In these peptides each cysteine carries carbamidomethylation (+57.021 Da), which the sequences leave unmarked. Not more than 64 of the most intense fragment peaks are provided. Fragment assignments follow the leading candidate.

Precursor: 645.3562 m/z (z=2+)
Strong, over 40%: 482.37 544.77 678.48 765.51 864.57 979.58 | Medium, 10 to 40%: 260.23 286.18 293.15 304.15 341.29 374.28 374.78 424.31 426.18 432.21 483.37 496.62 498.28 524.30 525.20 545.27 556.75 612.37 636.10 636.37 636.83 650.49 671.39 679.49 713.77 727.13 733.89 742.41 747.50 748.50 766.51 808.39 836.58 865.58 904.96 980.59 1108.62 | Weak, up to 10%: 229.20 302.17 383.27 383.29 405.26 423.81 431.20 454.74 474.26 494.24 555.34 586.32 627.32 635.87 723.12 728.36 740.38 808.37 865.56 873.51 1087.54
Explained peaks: 426.18 (y3); 525.20 (y4); 612.37 (y5); 808.39 (y7); 482.37 (b4); 678.48 (b6); 765.51 (b7); 864.57 (b8); 979.58 (b9); 1108.62 (b10); 293.15 (y2-H2O); 747.50 (b7-H2O); 341.29 (a3); 636.37 (precursor-H2O²⁺); 679.49 (b6 M+1); 766.51 (b7 M+1); 865.56 (b8 M+1); 980.59 (b9 M+1)
Likeliest peptide: RVILPVSVDEY
Reliability: 0.99
Alternatives: -
Mods: none; Calculated mass: 1288.7027 Da; Error: -3.8 ppm; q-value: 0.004; Protein's organism: Homo sapiens; Order not fixed by the main ion series: R1-L4, P5-V6

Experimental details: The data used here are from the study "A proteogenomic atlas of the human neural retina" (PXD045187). Sample species: Homo sapiens. Retina homogenised, reduced/alkylated, in-solution digestion with trypsin, chymotrypsin or LysC+AspN; Evosep One C18 (30 samples/day), timsTOF Pro 2, positive mode dda-PASEF. Recorded for this sample: material: neural retina; clinical group: healthy (no visual impairment). Enzymatic digestion was performed using chymotrypsin. MS used: timsTOF Pro 2. Fragment tolerance: 0.5 m/z.